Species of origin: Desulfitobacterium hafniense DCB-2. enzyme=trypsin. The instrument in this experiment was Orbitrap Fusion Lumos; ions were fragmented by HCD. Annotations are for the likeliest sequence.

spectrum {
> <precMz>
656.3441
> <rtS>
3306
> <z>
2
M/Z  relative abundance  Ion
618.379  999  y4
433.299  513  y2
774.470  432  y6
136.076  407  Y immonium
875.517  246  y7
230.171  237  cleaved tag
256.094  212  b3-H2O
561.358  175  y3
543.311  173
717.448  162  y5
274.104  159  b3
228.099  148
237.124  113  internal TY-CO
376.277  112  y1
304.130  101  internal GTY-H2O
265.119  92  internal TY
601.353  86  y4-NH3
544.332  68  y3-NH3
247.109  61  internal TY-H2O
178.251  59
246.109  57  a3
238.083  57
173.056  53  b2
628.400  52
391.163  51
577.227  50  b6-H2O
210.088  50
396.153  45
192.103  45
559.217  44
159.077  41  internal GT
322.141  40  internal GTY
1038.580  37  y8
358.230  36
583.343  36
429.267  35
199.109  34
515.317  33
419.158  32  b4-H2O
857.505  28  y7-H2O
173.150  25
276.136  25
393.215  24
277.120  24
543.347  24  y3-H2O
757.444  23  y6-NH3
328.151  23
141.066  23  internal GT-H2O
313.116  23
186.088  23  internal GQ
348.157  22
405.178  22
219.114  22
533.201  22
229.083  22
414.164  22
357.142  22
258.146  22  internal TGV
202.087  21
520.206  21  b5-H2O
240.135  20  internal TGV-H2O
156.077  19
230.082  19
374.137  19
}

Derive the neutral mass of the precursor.
1310.674 Da; that is (m/z − 1.00728) times 2.

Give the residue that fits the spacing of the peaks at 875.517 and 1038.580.
Delta = 163.063; match: tyrosine (Y) (residue mass 163.063).

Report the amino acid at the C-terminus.
K, that is, lysine.

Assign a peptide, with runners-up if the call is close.
DGTYTGVGQGK[+229.1629] - 0.99

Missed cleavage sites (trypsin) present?
Missed cleavages: none.